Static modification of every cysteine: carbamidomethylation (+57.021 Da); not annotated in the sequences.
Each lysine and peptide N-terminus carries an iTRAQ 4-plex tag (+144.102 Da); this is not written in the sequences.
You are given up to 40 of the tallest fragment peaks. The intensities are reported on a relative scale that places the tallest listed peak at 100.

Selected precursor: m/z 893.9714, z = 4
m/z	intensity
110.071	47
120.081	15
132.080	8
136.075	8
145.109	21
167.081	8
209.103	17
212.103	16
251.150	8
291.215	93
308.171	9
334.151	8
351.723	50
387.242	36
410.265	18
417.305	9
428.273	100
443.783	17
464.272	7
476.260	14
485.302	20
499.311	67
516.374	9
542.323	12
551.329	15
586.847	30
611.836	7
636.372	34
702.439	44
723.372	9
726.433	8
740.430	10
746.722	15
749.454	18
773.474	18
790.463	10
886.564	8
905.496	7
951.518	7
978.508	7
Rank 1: KVADALTNAVAHVDDM(+15.99)PNALSALSDLHAHK
Chance of being right: 99%
Mods: oxidation on M16
Calculated monoisotopic mass: 3571.8782 Da
Precursor error: -6.1 ppm
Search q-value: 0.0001
Taxon: Homo sapiens
Measured neutral mass: 3571.856 Da
Residues the ladder does not order: A3-D4, T7-N8, V10-H12, V13-M16, P17-A19, S21-L23, S24-D25
Ions assigned: 110.071 Imm-H, 145.109 intact tag, 209.103 internal AH, 212.103 internal PN, 251.150 internal LH, 291.215 y1+, 308.171 internal VAH, 351.723 b4++, 387.242 b5++, 410.265 y2-H2O+, 417.305 b1+, 428.273 y2+, 443.783 b6++, 476.260 y7++, 485.302 b7-H2O++, 499.311 y3+, 516.374 b2+, 542.323 b8-H2O++, 551.329 b8++, 586.847 b9++, 611.836 y10++, 636.372 y4+, 702.439 b4+, 740.430 b12++, 746.722 b19+++, 749.454 y5+, 773.474 b5+, 886.564 b6+, 951.518 y7+, 978.508 b16++

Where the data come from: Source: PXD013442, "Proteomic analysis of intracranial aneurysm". Sample: Homo sapiens. Conditions of this sample: material: brain vessel tissue; groups in itraq mix: control and three intracranial aneurysm subgroups (pooled). enzyme=trypsin. Measured on LTQ Orbitrap (HCD).